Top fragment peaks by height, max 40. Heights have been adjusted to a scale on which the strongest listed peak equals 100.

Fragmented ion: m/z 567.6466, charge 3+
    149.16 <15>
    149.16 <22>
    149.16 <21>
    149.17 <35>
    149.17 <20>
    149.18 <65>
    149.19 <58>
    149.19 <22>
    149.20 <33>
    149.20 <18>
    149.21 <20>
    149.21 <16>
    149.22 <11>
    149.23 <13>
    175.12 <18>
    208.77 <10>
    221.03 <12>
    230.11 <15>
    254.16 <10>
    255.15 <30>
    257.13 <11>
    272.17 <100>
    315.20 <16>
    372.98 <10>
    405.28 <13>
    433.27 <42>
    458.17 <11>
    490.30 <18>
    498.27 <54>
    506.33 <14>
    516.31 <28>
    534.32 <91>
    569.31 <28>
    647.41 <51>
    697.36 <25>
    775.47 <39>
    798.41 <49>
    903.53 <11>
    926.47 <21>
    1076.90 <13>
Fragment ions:
m/z 175.12: y1+ +R
m/z 272.17: y2+ +P
m/z 498.27: y4+ +PE
m/z 569.31: y5+ +A
m/z 697.36: y6+ +Q
m/z 798.41: y7+ +T
m/z 926.47: y8+ +Q
m/z 433.27: b2+ +(+304.21)-GA
m/z 534.32: b3+ +T
m/z 647.41: b4+ +L
m/z 775.47: b5+ +Q
m/z 903.53: b6+ +Q
m/z 254.16: y2-H2O+
m/z 255.15: y2-NH3+
m/z 516.31: b3-H2O+
m/z 405.28: a2+
m/z 506.33: a3+
m/z 230.11: QT internal
m/z 257.13: QQ internal
Interpretation: (+304.21)-GATLQQTQAPEPR [favoured, 75%]

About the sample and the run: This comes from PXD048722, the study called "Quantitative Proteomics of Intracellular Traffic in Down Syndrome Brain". Source organism: Mus musculus. Recorded for this sample: strain: Ts65Dn x B6C3F1 offspring; material: cerebral cortex synaptic fraction; extract: Triton-insoluble synaptic fraction. Peptides were generated by digestion with trypsin. Measurements were performed with Orbitrap Fusion as the instrument.